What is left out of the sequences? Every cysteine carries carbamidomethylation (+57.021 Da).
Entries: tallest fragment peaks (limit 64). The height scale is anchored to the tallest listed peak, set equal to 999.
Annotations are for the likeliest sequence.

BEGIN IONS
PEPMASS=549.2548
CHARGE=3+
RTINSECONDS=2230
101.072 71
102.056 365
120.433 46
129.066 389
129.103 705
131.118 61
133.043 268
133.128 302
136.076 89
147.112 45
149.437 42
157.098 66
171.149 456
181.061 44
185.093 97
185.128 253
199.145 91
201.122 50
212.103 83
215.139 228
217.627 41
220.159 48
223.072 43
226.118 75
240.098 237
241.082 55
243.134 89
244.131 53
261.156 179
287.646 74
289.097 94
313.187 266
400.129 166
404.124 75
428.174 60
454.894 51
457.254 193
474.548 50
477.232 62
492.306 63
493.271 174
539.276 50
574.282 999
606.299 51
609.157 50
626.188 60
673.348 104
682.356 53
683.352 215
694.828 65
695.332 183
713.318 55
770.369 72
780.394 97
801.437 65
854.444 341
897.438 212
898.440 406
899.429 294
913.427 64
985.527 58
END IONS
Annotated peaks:
mz,ion
147.11,y1+ +K
261.16,y2+ +N
477.23,y4+ +SE
574.28,y5+ +P
287.65,y5++
673.35,y6+ +V
801.44,y7+ +K
985.53,y9+ +PS
493.27,y9++
694.83,y12++ +CQD
129.10,y1-H2O+
244.13,y2-NH3+
606.30,y11-NH3++
240.10,b2-H2O+
241.08,b2-NH3+
400.13,b3-H2O+
102.06,a1+
313.19,PSK internal
404.12,CQD internal
101.07,Imm-Q
133.04,Imm-C(cam)
Possible sequences:
1) EQCQDPSKVPSENK: high
Chemical formula: C66H108N20O27S | Error: +0.7 ppm | Share of listed intensity explained: 44% | Backbone bonds with an ion: 8 of 13 | Protein match: Nicastrin (NCSTN, Q92542) | Position in protein: 584-597 | Protein's organism: Homo sapiens | Measured neutral mass: 1644.743 Da | Residues the ladder does not order: E1-Q2, C3-D5, P6-S7, S11-E12

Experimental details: Sample species: Homo sapiens. Recorded for this sample: material: cultured cells; method: SILAC triplex (light, medium, heavy), Q Exactive HCD DDA; mixed cell types: embryonic stem cells, embryonic stem cell-derived MSC, bone marrow-derived MSC; extract: cytosolic protein fraction; fraction: 1. Proteins were digested with trypsin. Note that fragmentation was by HCD.